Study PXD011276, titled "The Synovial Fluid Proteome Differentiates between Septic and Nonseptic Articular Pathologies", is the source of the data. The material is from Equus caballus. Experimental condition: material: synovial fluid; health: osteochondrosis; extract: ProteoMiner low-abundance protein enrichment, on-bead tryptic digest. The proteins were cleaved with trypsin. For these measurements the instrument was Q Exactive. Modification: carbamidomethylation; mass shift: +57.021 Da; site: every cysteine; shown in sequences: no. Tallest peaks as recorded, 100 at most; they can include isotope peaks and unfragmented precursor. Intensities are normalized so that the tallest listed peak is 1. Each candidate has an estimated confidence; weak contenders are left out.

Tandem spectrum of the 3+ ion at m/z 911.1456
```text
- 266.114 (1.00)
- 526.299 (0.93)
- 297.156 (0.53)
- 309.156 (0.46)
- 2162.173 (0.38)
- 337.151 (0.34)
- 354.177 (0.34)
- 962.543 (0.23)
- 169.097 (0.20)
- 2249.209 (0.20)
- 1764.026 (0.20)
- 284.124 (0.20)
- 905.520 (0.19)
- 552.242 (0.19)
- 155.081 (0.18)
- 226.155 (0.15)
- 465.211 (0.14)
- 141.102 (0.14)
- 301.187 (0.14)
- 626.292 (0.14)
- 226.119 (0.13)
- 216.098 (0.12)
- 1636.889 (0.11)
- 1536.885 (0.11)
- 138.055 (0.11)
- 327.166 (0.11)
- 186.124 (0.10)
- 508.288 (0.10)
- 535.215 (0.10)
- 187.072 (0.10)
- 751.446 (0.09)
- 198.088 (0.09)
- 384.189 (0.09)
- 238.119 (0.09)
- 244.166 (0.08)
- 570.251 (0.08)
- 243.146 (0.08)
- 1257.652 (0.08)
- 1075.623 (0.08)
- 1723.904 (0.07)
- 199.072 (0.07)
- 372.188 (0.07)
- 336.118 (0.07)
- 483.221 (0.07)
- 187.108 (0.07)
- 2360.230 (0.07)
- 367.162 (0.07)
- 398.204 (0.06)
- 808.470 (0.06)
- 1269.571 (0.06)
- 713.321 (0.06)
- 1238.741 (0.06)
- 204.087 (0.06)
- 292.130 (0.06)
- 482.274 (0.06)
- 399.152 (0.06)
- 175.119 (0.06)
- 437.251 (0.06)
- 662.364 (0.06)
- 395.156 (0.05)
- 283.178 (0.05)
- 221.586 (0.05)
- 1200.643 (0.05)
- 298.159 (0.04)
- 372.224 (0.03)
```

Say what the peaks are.
b3-H2O = 266.114, y6 = 526.299, internal PAQ = 297.156, internal GPGP = 309.156, y23 = 2162.173, b4-H2O = 337.151, internal GPAQ = 354.177, y11 = 962.543, internal PA = 169.097, y24 = 2249.209, y19 = 1764.026, b3 = 284.124, y10 = 905.520, b6-H2O = 552.242, internal GP = 155.081, y2-H2O = 226.155, b5-H2O = 465.211, internal PA-CO = 141.102, y3 = 301.187, internal PGEDAR = 626.292, internal GPA = 226.119, internal QS = 216.098, y17 = 1536.885, internal PKPGAG = 508.288, b2 = 187.072, y8 = 751.446, internal QS-H2O = 198.088, internal PAQS = 384.189, y2 = 244.166, b6 = 570.251, y12 = 1075.623, b5 = 483.221, y9 = 808.470, internal PGED = 399.152, y3-H2O = 283.178, internal PAQ iso1 = 298.159, y4 = 372.224

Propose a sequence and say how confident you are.
EGPAQSPGEDARPGPPLLGPGPKPGAGPK, 99%